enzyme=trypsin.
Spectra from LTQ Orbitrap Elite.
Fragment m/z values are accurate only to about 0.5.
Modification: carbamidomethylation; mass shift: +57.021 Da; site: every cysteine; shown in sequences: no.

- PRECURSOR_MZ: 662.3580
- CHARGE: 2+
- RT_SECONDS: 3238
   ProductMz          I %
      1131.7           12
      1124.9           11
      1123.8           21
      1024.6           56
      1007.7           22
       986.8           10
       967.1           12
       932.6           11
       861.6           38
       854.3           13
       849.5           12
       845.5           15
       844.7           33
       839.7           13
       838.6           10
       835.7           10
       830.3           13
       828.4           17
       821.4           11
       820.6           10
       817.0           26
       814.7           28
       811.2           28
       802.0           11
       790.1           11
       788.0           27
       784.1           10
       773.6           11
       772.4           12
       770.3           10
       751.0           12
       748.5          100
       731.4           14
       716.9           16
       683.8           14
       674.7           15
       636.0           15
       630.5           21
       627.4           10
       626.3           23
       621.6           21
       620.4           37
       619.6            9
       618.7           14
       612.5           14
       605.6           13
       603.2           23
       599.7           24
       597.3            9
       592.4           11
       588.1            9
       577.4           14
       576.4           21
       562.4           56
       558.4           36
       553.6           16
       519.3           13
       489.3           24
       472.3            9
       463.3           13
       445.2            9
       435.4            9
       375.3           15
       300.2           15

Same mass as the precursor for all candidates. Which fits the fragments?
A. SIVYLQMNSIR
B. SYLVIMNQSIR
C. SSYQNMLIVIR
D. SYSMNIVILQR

A: SIVYLQMNSIR. The b and y ions that match come to 13 for A, 7 for B, 2 for C and 2 for D.

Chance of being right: 0.99
Peak assignments:
b3: 300.2
y3: 375.3
a4: 435.4
b4-H2O: 445.2
b4: 463.3
y4-NH3: 472.3
y4: 489.3
b5-H2O: 558.4
y9^2: 562.4
b5: 576.4
y5: 620.4
y6-NH3: 731.4
y6: 748.5
b7: 835.7
y7: 861.6
b8-NH3: 932.6
y8: 1024.6
y9: 1123.8
y9 13C: 1124.9
b10-H2O: 1131.7